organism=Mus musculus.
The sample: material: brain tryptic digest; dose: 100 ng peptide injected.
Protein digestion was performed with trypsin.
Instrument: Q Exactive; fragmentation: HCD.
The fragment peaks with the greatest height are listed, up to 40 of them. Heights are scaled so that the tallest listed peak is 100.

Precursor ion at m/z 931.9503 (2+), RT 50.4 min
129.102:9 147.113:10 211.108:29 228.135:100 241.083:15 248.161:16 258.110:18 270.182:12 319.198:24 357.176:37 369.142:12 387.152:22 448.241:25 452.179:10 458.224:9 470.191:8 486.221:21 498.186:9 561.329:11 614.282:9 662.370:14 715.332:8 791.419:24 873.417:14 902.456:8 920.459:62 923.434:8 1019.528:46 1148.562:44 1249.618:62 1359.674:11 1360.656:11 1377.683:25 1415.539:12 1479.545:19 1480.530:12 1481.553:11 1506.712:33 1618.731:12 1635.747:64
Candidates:
1) VQEEQTEVEETIEATK, probability 0.99
Mods: none
Formula: C77H127N19O34
Error: +3.6 ppm
Explained intensity: 88%
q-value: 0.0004
Protein's organism: Mus musculus
Measured neutral mass: 1861.886 Da
Residues whose order the peaks leave open: V1-Q2
Identified fragments:
y_1-H2O: 129.102
y_1: 147.113
b_2-NH3: 211.108
b_2: 228.135
y_2: 248.161
int. QE: 258.110
y_3: 319.198
b_3: 357.176
int. QEE-H2O: 369.142
int. QEE: 387.152
y_4: 448.241
a_4: 458.224
b_4: 486.221
y_5: 561.329
b_5: 614.282
y_6: 662.370
b_6: 715.332
y_7: 791.419
y_15-H2O²⁺: 873.417
y_8-H2O: 902.456
y_8: 920.459
p-NH3²⁺: 923.434
y_9: 1019.528
y_10: 1148.562
y_11: 1249.618
y_12-H2O: 1359.674
y_12-NH3: 1360.656
y_12: 1377.683
y_13: 1506.712
y_14-NH3: 1618.731
y_14: 1635.747